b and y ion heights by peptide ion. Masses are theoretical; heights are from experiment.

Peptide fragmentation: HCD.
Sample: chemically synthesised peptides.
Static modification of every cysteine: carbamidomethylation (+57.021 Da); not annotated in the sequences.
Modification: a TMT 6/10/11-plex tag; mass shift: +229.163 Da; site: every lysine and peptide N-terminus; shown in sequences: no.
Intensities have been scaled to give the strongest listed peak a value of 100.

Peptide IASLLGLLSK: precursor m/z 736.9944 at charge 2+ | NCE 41
343.254;74 b1
376.276;44 y1
414.291;60 b2
463.308;66 y2
501.323;100 b3
576.392;46 y3
614.407;70 b4
689.476;17 y4
727.492;41 b5
746.497;65 y5
784.513;68 b6
859.581;36 y6
897.597;34 b7
972.665;11 y7
1010.681;14 b8
1059.698;16 y8
1097.713;4 b9
1130.735;23 y9

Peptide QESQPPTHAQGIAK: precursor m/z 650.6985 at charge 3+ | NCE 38
358.229;10 b1
376.276;24 y1
447.313;46 y2
477.290;14 y7(2+)
487.271;18 b2
560.397;12 y3
567.791;41 b8(2+)
574.303;21 b3
576.340;4 y9(2+)
603.309;17 b9(2+)
617.418;55 y4
624.867;36 y10(2+)
667.339;15 b10(2+)
695.849;11 b11(2+)
702.362;100 b4
732.412;2 y12(2+)
745.477;38 y5
752.391;3 b12(2+)
787.910;2 b13(2+)
799.415;6 b5
816.514;40 y6
896.468;3 b6
953.573;6 y7
997.515;24 b7
1054.621;4 y8
1151.673;4 y9
1248.726;2 y10

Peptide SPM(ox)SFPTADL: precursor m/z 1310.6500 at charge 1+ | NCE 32
247.129;3 y2
317.202;100 b1
318.166;3 y3
414.255;3 b2
516.266;83 y5
561.290;20 b3
648.322;48 b4
663.335;17 y6
795.391;94 b5
892.444;3 b6
993.491;9 b7
994.455;20 y9
1064.528;10 b8
1179.555;23 b9

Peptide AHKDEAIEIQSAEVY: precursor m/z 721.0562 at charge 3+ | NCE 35
182.081;10 y1
281.150;6 y2
301.207;2 b1
398.266;2 b3(2+)
455.779;12 b4(2+)
520.300;10 b5(2+)
555.819;28 b6(2+)
612.361;29 b7(2+)
676.882;100 b8(2+)
733.424;32 b9(2+)
797.454;15 b10(2+)
840.970;5 b11(2+)
876.488;3 b12(2+)
910.551;1 b4
941.010;5 b13(2+)

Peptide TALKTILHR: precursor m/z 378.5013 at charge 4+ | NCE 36
156.593;4 y2(2+)
175.119;58 y1
213.135;4 y3(2+)
312.178;34 y2
331.218;23 b1
402.255;89 b2
425.262;63 y3
436.802;100 b4(2+)
487.326;45 b5(2+)
498.829;11 y6(2+)
515.339;17 b3
538.346;14 y4
543.868;5 b6(2+)
555.371;1 y7(2+)
639.394;13 y5

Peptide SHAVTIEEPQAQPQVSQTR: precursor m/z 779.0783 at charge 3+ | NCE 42
175.119;20 y1
227.634;19 b2(2+)
263.153;35 b3(2+)
276.167;8 y2
312.687;28 b4(2+)
317.202;15 b1
363.211;41 b5(2+)
404.225;5 y3
419.753;5 b6(2+)
454.261;61 b2
484.274;11 b7(2+)
491.257;25 y4
525.298;93 b3
548.795;6 b8(2+)
590.326;16 y5
624.367;61 b4
718.384;11 y6
725.414;44 b5
815.437;100 y7
838.498;14 b6
943.496;12 y8
967.541;21 b7
1014.533;22 y9
1096.584;13 b8
1142.591;4 y10
1239.644;19 y11
1368.687;2 y12

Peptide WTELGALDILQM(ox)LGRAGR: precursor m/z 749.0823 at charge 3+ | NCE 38
175.119;30 y1
232.140;9 y2
303.178;17 y3
315.196;9 y6(2+)
416.250;30 b1
516.300;9 y5
517.297;13 b2
565.827;39 y10(2+)
629.384;13 y6
646.340;52 b3
715.401;4 y13(2+)
759.424;39 b4
800.454;9 y15(2+)
816.445;43 b5
887.482;61 b6
915.499;13 y17(2+)
972.035;9 b15(2+)
1000.567;17 b7
1115.593;100 b8
1228.677;13 b9
1341.762;13 b10

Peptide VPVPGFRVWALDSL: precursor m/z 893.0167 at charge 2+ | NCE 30
219.134;2 y2
329.239;100 b1
426.291;2 b2
491.805;2 b7(2+)
525.360;13 b3
630.840;2 y11(2+)
634.379;2 b9(2+)
669.898;2 b10(2+)
726.440;3 b11(2+)
783.953;29 b12(2+)
827.469;3 b13(2+)
1260.674;9 y11
1456.795;37 y13

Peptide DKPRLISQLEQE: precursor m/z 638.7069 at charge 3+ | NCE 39
148.060;23 y1
276.119;7 y2
345.197;21 b1
351.731;5 b2(2+)
478.308;8 b4(2+)
534.850;5 b5(2+)
591.392;7 b6(2+)
634.908;23 b7(2+)
698.937;100 b8(2+)
702.455;4 b2
755.479;27 b9(2+)
820.001;37 b10(2+)
884.030;2 b11(2+)
1396.868;2 b8

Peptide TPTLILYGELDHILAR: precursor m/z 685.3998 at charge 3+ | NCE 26
175.119;12 y1
246.156;7 y2
305.195;16 y5(2+)
331.218;10 b1
359.240;13 y3
362.709;6 y6(2+)
419.251;14 y7(2+)
472.324;12 y4
483.772;6 y8(2+)
512.283;17 y9(2+)
529.318;15 b3
593.814;37 y10(2+)
609.383;30 y5
642.402;100 b4
650.356;15 y11(2+)

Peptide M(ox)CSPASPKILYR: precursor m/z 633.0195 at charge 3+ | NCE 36
175.119;100 y1
338.182;12 y2
377.206;13 b1
451.266;17 y3
509.834;39 y6(2+)
537.236;8 b2
553.350;18 y7(2+)
564.350;11 y4
637.395;49 y9(2+)
667.354;12 b8(2+)
680.911;59 y10(2+)
723.896;13 b9(2+)
760.926;51 y11(2+)
780.438;20 b10(2+)
792.358;8 b5
861.970;8 b11(2+)
879.390;7 b6
1018.661;23 y6
1105.693;13 y7
1176.730;7 y8
1273.783;28 y9
1360.815;10 y10
1520.846;17 y11

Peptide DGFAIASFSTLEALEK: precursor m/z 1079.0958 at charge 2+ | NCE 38
345.197;32 b1
376.276;51 y1
402.219;26 b2
505.318;27 y2
549.287;63 b3
618.402;22 y3
620.324;100 b4
689.440;30 y4
733.408;50 b5
804.445;34 b6
818.482;13 y5
891.477;21 b7
931.566;6 y6
1032.614;6 y7
1038.546;5 b8
1119.646;9 y8
1125.578;8 b9
1226.625;4 b10
1266.714;5 y9
1339.710;2 b11
1353.746;7 y10
1424.783;8 y11
1468.752;6 b12
1537.867;2 y12
1539.789;3 b13
1608.905;1 y13
1812.995;1 y15

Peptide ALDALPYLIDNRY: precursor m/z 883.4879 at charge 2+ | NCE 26
301.207;19 b1
414.291;17 b2
452.225;100 y3
529.318;80 b3
567.252;7 y4
600.355;27 b4
680.336;4 y5
713.440;62 b5
792.951;16 b12(2+)
973.556;6 b7
1053.536;37 y8
1086.640;6 b8
1166.620;5 y9
1199.724;6 b9
1237.658;37 y10
1314.751;36 b10
1352.684;9 y11
1465.769;6 y12